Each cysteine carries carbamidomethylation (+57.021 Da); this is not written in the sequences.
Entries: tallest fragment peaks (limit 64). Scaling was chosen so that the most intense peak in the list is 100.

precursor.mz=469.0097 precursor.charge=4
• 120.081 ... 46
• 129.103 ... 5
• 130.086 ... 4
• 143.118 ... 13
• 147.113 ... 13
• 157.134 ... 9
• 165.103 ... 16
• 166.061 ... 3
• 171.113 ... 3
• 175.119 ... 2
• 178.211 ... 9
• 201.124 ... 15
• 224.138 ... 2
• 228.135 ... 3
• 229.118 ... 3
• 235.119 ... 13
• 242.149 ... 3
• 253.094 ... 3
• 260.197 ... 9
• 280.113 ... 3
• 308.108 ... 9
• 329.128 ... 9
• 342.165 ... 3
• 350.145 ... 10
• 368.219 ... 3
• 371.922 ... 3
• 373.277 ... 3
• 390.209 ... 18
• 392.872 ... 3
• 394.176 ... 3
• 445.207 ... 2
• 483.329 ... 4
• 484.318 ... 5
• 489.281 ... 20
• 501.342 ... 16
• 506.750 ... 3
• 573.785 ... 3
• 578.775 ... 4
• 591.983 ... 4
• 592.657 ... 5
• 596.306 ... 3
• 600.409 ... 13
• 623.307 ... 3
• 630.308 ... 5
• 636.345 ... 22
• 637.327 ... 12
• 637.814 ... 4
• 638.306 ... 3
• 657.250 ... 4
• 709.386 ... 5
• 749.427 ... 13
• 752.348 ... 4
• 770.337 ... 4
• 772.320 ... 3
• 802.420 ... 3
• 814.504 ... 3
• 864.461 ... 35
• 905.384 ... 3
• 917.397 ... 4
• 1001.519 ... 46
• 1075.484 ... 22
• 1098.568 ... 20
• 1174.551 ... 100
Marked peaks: b11 = 1174.551 | y4 = 501.342 | y1 = 147.113 | y5 = 600.409 | y2 = 260.197 | y4-17 = 484.318 | a2 = 129.103 | y1-17 = 130.086 | y4-18 = 483.329 | b11-18^2+ = 578.775 | y16^3+ = 591.983 | y7 = 814.504 | y14^2+ = 802.420 | GIA internal = 242.149
Peptide matches:
1. VGIAHTVHDEDVVQLIK, probability 99%
Mass error: -0.4 ppm | Share of listed intensity explained: 29% | Bonds covered: 8 of 16 | Protein's organism: Trichoplusia ni | Order not fixed by the main ion series: G2-I3, A4-E10, Q14-L15

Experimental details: The study's record names Spodoptera frugiperda and Trichoplusia ni. Sample conditions: strain: High Five; material: cells; extract: tryptic peptides, high pH reversed-phase prefractionated; method: MaxQuant Andromeda peak list, HCD FTMS. The digestion used trypsin. The peak lists were processed by MaxQuant, which moves fragments of known charge to their 1+ m/z.